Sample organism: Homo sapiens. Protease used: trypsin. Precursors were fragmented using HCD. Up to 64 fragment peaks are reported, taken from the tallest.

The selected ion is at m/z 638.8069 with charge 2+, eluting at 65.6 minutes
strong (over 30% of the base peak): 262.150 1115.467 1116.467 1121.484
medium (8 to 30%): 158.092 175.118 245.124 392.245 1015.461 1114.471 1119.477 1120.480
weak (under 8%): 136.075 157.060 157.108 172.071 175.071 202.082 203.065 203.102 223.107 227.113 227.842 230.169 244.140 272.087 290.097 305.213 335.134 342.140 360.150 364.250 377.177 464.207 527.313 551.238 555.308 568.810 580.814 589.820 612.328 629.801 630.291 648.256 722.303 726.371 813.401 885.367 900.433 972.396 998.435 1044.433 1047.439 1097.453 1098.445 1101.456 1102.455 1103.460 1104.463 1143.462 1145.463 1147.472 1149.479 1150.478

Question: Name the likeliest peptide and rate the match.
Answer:
#1 [TMTpro]-SYGNSSDSR 0.99

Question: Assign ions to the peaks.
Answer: Imm-Y (136.075), internal-SS-H2O (157.060), y(1)-H2O (157.108), y(1)-NH3 (158.092), internal-GN (172.071), internal-SS (175.071), y(1) (175.118), internal-NS (202.082), internal-SD (203.065), y(2)-H2O (244.140), y(2)-NH3 (245.124), y(2) (262.150), internal-SSD-H2O (272.087), internal-SSD (290.097), cleaved tag (305.213), internal-YGN (335.134), y(3)-NH3 (360.150), a(1) (364.250), y(3) (377.177), b(1) (392.245), y(4) (464.207), a(2) (527.313), y(5) (551.238), b(2) (555.308), b(3) (612.328), precursor-H2O++ (629.801), precursor-NH3++ (630.291), y(6)-NH3 (648.256), y(7) (722.303), b(4) (726.371), b(5) (813.401), y(8) (885.367), b(6) (900.433), b(7)-NH3 (998.435), b(7) (1015.461)

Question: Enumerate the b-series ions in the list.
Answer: b1, b2, b3, b4, b5, b6 and b7.

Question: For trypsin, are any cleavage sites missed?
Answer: No site was missed.

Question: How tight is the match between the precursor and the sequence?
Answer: Referenced to the computed m/z of 638.8081, the error is -1.8 ppm.